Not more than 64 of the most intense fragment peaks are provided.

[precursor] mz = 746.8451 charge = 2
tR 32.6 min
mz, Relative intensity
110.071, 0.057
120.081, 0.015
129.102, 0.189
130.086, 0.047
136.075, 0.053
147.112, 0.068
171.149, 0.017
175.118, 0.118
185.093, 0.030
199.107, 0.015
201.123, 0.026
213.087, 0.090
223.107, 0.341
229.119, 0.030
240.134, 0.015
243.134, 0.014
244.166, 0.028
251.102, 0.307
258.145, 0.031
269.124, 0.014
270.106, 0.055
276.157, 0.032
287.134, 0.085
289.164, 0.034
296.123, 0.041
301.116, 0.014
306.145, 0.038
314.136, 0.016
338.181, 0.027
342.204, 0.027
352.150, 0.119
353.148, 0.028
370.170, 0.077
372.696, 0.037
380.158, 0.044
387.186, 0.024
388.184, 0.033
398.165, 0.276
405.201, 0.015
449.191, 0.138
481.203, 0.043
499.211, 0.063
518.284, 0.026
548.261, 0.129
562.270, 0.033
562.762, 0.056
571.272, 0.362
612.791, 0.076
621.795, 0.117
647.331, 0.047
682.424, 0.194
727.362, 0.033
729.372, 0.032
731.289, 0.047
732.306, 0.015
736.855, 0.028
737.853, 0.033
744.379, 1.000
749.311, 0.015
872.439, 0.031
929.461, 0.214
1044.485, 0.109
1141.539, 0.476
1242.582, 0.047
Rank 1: SYTPDGQPVVC(+57.02)NR 99%
Chemical formula: C62H97N19O22S
Theoretical neutral mass: 1491.6776 Da
Precursor error: -1.3 ppm
Share of listed intensity explained: 73%
Bond coverage: 10 of 12
From protein: Tetraspanin (100121421, A0A7M7INX4)
Taxon: Nasonia vitripennis
Order taken from the database: S1-Y2, P4-D5
Peak labels:
136.08: imm Y
175.12: y1
185.09: int PD-CO
199.11: int TP
213.09: int PD
223.11: a2
251.10: b2
270.11: int PDG
289.16: y2
296.12: int TPD-H2O
301.12: int DGQ
314.14: int TPD
352.15: b3
372.70: y6++
398.17: int PDGQ
449.19: y3
548.26: y4
562.27: y10-H2O++
562.76: y10-NH3++
571.27: y10++
612.79: y11-H2O++
621.80: y11++
647.33: y5
744.38: y6
749.31: b7
872.44: y7
929.46: y8
1141.54: y10
1242.58: y11

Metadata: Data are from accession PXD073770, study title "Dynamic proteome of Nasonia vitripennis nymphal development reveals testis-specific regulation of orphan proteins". Source species: Nasonia vitripennis. Proteolysis was carried out with trypsin. Measurements were performed with Q Exactive HF as the instrument.